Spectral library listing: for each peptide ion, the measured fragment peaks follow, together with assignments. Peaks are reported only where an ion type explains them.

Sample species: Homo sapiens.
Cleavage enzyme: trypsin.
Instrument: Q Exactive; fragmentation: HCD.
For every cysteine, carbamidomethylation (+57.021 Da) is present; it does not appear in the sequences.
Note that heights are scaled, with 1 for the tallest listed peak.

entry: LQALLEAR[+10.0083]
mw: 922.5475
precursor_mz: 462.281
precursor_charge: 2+
peak_mz: [810.466, 793.439, 682.409, 611.373, 498.289, 396.732, 385.206, 313.186, 298.210, 296.159, 256.163, 242.149, 225.122, 185.127]
abundance: [0.095, 0.191, 1.000, 0.229, 0.248, 0.141, 0.153, 0.135, 0.051, 0.051, 0.475, 0.387, 0.207, 0.378]
annotation: ["y7+", "y7-NH3+", "y6+", "y5+", "y4+", "y7-H2O++", "y3+", "b3+", "int. ALL", "b3-NH3+", "y2+", "b2+", "b2-NH3+", "y1+"]
Estimated confidence: 99%

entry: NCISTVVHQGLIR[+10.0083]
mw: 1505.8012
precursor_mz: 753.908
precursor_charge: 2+
peak_mz: [1232.734, 1119.650, 1102.621, 1101.633, 1032.618, 931.570, 832.501, 745.392, 733.434, 596.375, 560.326, 558.232, 475.197, 468.316, 457.184, 388.165, 371.138, 367.220, 361.154, 343.142, 298.210, 275.081, 274.123, 258.054, 247.086, 246.127, 201.123, 185.127, 133.043, 110.072]
abundance: [0.256, 0.821, 0.036, 0.067, 0.251, 0.233, 0.491, 0.039, 0.478, 0.203, 0.043, 0.047, 0.049, 0.138, 0.043, 0.309, 0.050, 0.042, 0.032, 0.052, 0.045, 1.000, 0.043, 0.109, 0.159, 0.068, 0.042, 0.162, 0.068, 0.091]
annotation: ["y11+", "y10+", "y10-NH3+", "y10-H2O+", "y9+", "y8+", "y7+", "p-NH3++", "y6+", "y5+", "y10++", "b5-H2O+", "b4+", "y4+", "b4-H2O+", "b3+", "b3-NH3+", "y6++", "int. CIS", "int. CIS-H2O", "y2+", "b2+", "int. CI", "b2-NH3+", "a2+", "int. CI-CO", "int. IS", "y1+", "Imm-C(cam)", "Imm-H"]
Estimated confidence: 99%

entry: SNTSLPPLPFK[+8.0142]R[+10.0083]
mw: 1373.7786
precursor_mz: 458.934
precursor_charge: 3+
peak_mz: [872.546, 775.492, 688.425, 678.444, 583.277, 582.288, 565.357, 486.222, 485.236, 468.305, 436.777, 388.251, 381.238, 321.235, 308.199, 285.119, 283.182, 245.128, 217.133, 211.144, 202.082, 201.123, 195.112, 189.087, 185.127, 185.056, 183.149, 174.087, 173.129, 171.076, 161.092, 120.081]
abundance: [0.283, 0.637, 0.028, 0.115, 0.053, 0.052, 1.000, 0.074, 0.143, 0.120, 0.691, 0.140, 0.044, 0.056, 0.101, 0.053, 0.240, 0.063, 0.067, 0.148, 0.304, 0.048, 0.047, 0.027, 0.360, 0.169, 0.224, 0.073, 0.127, 0.088, 0.047, 0.515]
annotation: ["y7+", "y6+", "int. PPLPFK[+8.0142]", "y5+", "b6-NH3+", "b6-H2O+", "y4+", "b5-NH3+", "b5-H2O+", "y3+", "y7++", "y6++", "int. PFK[+8.0142]", "y2+", "int. LPP", "b3-H2O+", "y4++", "int. PF", "int. PF-CO", "int. LP", "b2+", "int. SL", "int. PP", "int. TS", "y1+", "b2-NH3+", "int. LP-CO", "a2+", "int. SL-CO", "int. TS-H2O", "int. TS-CO", "Imm-F"]
Estimated confidence: 99%

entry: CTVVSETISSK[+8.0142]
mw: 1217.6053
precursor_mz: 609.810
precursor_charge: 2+
peak_mz: [957.533, 858.465, 759.396, 672.370, 543.325, 442.270, 361.153, 343.143, 329.190, 318.129, 300.118, 262.085, 244.075, 242.159, 234.090, 155.127, 137.116, 133.043, 102.055]
abundance: [0.400, 0.693, 0.767, 0.147, 0.214, 0.160, 0.341, 0.787, 0.593, 0.226, 0.147, 0.626, 1.000, 0.202, 0.724, 0.269, 0.672, 0.503, 0.485]
annotation: ["y9+", "y8+", "y7+", "y6+", "y5+", "y4+", "b3+", "b3-H2O+", "y3+", "int. SET", "int. SET-H2O", "b2+", "b2-H2O+", "y2+", "a2+", "y1+", "y1-H2O+", "a1+", "Imm-E"]
Estimated confidence: 99%

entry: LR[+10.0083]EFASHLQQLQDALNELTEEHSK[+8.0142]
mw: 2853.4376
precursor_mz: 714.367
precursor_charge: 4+
peak_mz: [1094.517, 1092.578, 980.477, 964.521, 962.464, 881.470, 880.963, 851.434, 824.425, 823.443, 815.913, 788.906, 738.348, 731.393, 720.335, 667.365, 637.301, 610.822, 546.793, 508.260, 497.197, 490.247, 482.765, 426.222, 379.217, 361.206, 357.176, 267.108, 244.092, 242.158, 228.134, 225.098, 216.097, 155.127, 137.116, 120.081, 110.071, 102.055, 101.071]
abundance: [0.265, 0.142, 0.178, 0.197, 0.097, 0.121, 0.103, 0.572, 0.705, 0.088, 0.095, 1.000, 0.775, 0.238, 0.110, 0.402, 0.211, 0.773, 0.375, 0.209, 0.088, 0.102, 0.095, 0.248, 0.343, 0.132, 0.133, 0.085, 0.371, 0.196, 0.135, 0.111, 0.107, 0.117, 0.087, 0.213, 0.550, 0.232, 0.201]
annotation: ["y9+", "b9+", "y8+", "b8+", "y8-H2O+", "b15++ M+1", "b15++", "b7+", "b14++", "a7+", "b14-NH3++", "b13++", "y6+", "b12++", "y6-H2O+", "b11++", "y5+", "b10++", "b9++", "y4+", "int. TEEH", "y4-H2O+", "b8++", "b7++", "y3+", "y3-H2O+", "int. LQD", "int. EH", "int. QD", "y2+", "int. LN", "int. SH", "int. QD-CO", "y1+", "y1-H2O+", "Imm-F", "Imm-H", "Imm-E", "Imm-Q"]
Estimated confidence: 99%